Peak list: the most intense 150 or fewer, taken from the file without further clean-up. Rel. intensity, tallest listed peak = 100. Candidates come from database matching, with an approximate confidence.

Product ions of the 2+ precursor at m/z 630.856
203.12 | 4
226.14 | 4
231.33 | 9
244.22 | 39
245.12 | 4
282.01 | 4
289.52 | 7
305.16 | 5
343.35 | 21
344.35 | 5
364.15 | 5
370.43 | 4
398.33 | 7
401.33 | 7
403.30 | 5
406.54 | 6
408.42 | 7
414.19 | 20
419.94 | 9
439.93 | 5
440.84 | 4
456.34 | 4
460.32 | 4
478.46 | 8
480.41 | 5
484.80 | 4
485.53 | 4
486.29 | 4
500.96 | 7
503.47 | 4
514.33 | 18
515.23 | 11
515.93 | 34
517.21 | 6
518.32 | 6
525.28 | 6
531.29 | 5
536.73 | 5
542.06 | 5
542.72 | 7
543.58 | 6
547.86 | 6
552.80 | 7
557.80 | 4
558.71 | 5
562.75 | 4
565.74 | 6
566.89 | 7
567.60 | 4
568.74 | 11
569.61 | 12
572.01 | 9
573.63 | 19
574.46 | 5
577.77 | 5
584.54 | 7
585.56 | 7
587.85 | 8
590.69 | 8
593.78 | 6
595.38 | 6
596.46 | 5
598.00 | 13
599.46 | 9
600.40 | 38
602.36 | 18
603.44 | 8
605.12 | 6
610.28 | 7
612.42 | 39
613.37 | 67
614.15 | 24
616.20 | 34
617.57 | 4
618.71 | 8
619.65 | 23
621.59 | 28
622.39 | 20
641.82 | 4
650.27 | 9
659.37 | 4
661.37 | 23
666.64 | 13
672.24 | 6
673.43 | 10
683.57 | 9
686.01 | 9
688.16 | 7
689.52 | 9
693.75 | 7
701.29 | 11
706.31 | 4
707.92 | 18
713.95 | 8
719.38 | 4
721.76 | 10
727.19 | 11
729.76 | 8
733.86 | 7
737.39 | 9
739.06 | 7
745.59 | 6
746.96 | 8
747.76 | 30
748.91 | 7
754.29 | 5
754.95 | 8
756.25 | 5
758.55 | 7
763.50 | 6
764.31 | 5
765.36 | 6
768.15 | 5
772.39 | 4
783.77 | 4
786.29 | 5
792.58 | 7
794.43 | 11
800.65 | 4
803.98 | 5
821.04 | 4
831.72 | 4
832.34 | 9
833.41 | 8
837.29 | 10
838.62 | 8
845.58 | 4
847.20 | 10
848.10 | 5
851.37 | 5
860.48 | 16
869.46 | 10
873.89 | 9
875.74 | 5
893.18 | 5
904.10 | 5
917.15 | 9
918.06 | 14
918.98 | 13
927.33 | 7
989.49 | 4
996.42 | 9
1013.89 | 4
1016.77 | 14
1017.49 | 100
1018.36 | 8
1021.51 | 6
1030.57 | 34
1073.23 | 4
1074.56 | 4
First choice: MVIGLFGEAVPK, very high, 99%
Modified residues: none | Theoretical neutral mass: 1259.6948 Da | Bonds covered: 7 of 11 | Precursor neutral mass: 1259.697 Da
Interpreted peaks:
244.22: y(2)
343.35: y(3)
414.19: y(4)
600.40: y(6)
860.48: y(8)
1030.57: y(10)
515.93: y(10)^2+
231.33: b(2)
401.33: b(4)
514.33: b(5)
661.37: b(6)
1017.49: b(10)
203.12: a(2)
486.29: a(5)
1018.36: b(10) isotope

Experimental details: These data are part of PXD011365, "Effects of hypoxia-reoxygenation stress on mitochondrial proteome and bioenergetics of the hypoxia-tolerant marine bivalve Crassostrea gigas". The analysed material came from Magallana gigas. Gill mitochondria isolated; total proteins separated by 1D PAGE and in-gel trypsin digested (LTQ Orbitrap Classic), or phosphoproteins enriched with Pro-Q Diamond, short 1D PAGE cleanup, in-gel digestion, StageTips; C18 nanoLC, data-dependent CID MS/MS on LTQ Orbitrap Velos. Experimental condition: material: gill mitochondria. The proteins had been digested by trypsin. Peptide fragmentation: CID. Fragment m/z values are accurate only to about 0.5.